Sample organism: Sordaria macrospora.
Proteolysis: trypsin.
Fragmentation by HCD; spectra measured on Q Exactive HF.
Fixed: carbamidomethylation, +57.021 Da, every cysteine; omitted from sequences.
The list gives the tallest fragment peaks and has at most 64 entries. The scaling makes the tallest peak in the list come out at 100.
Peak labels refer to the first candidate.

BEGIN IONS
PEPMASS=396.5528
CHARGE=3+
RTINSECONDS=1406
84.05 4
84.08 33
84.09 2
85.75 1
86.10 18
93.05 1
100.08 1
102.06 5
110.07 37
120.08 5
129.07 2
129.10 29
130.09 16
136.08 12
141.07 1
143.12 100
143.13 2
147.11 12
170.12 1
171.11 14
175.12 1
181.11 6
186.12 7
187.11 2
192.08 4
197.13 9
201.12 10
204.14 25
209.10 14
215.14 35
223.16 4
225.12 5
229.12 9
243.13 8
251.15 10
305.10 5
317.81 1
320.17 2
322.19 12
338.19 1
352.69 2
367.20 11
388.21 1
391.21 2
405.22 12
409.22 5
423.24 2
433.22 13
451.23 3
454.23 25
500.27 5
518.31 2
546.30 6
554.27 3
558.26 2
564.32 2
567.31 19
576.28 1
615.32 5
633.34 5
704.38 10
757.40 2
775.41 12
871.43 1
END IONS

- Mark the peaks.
  84.05: immonium E-H2O, 84.08: immonium K-NH3, 86.10: immonium L/I, 102.06: immonium E, 110.07: immonium H, 129.10: y_1-H2O, 130.09: y_1-NH3, 136.08: immonium Y, 143.12: a_2, 147.11: y_1, 171.11: b_2, 181.11: AH-CO internal, 186.12: y_2-H2O, 187.11: y_2-NH3, 201.12: LS internal, 204.14: y_2, 209.10: AH internal, 215.14: EL-CO internal, 223.16: HL-CO internal, 225.12: EL-H2O internal, 229.12: VE internal, 243.13: EL internal, 251.15: HL internal, 322.19: LAH internal, 352.69: y_6²⁺, 367.20: y_3, 388.21: y_7²⁺, 409.22: AHLS internal, 451.23: ELAH internal, 454.23: y_4, 500.27: y_9-H2O²⁺, 567.31: y_5, 704.38: y_6, 757.40: y_7-H2O, 775.41: y_7

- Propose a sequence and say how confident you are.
  AVELAHLSYGK (confident)

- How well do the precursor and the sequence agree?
  The mass error is +1.6 ppm, as the calculated m/z is 396.5522.